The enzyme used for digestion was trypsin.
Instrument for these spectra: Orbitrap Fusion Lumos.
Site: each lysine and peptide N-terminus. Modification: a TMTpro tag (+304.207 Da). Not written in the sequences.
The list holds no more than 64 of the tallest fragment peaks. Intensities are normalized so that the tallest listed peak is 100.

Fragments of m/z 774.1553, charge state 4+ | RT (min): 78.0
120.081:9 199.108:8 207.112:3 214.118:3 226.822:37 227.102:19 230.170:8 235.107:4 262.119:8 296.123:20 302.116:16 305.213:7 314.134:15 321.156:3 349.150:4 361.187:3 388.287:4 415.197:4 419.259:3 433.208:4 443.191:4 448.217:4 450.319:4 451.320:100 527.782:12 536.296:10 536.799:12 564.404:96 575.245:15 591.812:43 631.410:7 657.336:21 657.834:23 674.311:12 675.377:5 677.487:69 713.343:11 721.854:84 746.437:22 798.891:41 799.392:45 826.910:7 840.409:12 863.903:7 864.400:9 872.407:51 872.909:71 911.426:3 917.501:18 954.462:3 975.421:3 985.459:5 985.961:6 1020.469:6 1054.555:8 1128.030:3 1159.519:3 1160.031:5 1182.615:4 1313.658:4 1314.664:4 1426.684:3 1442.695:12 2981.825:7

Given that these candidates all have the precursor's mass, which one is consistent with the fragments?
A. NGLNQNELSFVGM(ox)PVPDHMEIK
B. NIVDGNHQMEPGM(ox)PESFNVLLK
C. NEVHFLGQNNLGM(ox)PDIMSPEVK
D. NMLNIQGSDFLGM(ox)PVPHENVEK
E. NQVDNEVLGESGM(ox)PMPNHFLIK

NIVDGNHQMEPGM(ox)PESFNVLLK, labeled B. Matched b and y ion counts: 3 for A, 19 for B, 2 for C, 2 for D and 4 for E.

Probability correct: 0.99
Peak labels:
451.320 → y1
564.404 → y2
677.487 → y3
419.259 → b1
631.410 → b3
746.437 → b4
917.501 → b6
1054.555 → b7
527.782 → b7++
1182.615 → b8
591.812 → b8++
1313.658 → b9
657.336 → b9++
1442.695 → b10
721.854 → b10++
798.891 → b12++
872.407 → b13++
985.459 → b15++
1159.519 → b18++
713.343 → b10-NH3++
863.903 → b13-NH3++
199.108 → int(EP-CO)
207.112 → int(SF-CO)
214.118 → int(NV)
227.102 → int(EP)
235.107 → int(SF)
262.119 → int(FN)
296.123 → int(PES-H2O)
302.116 → int(PGM(ox))
314.134 → int(PES)
349.150 → int(SFN)
361.187 → int(FNV)
448.217 → int(SFNV)
575.245 → int(PESFN)
674.311 → int(PESFNV)
120.081 → immonium F
305.213 → tag ion
657.834 → b9++ iso1
799.392 → b12++ iso1
864.400 → b13-NH3++ iso1
872.909 → b13++ iso1
985.961 → b15++ iso1
1314.664 → b9 iso1